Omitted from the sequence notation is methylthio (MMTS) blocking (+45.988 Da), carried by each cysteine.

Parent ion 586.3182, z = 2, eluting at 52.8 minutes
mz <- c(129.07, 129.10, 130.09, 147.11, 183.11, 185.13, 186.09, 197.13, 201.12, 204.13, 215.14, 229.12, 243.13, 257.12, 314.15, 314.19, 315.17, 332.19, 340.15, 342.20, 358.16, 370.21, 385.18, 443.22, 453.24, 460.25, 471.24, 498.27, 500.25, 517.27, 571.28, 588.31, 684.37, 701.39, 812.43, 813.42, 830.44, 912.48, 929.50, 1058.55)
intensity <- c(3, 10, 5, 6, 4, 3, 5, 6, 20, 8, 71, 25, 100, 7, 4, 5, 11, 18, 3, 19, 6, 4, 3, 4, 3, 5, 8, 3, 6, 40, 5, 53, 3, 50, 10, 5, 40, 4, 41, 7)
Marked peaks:
147.11 → y1 +K
204.13 → y2 +G
332.19 → y3 +Q
460.25 → y4 +Q
517.27 → y5 +G
588.31 → y6 +A
701.39 → y7 +L
830.44 → y8 +E
929.50 → y9 +V
1058.55 → y10 +E
243.13 → b2 +LE
342.20 → b3 +V
471.24 → b4 +E
129.10 → y1-H2O
130.09 → y1-NH3
315.17 → y3-NH3
500.25 → y5-NH3
571.28 → y6-NH3
684.37 → y7-NH3
812.43 → y8-H2O
813.42 → y8-NH3
912.48 → y9-NH3
453.24 → b4-H2O
215.14 → a2
129.07 → int AG
185.13 → int LA
186.09 → int GQ
201.12 → int EV-CO
229.12 → int EV
257.12 → int QQ
340.15 → int EVE-H2O
358.16 → int EVE
370.21 → int LAGQ
385.18 → int AGQQ
Interpretation: LEVELAGQQGK
Assignment confidence: high
Modified residues: none; Calculated mass: 1170.6245 Da; Intensity explained: 96%; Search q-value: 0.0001

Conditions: Taxon: Marchantia polymorpha. Enzymatic digestion was performed using trypsin. Which instrument and fragmentation? Orbitrap Exploris 480 and HCD.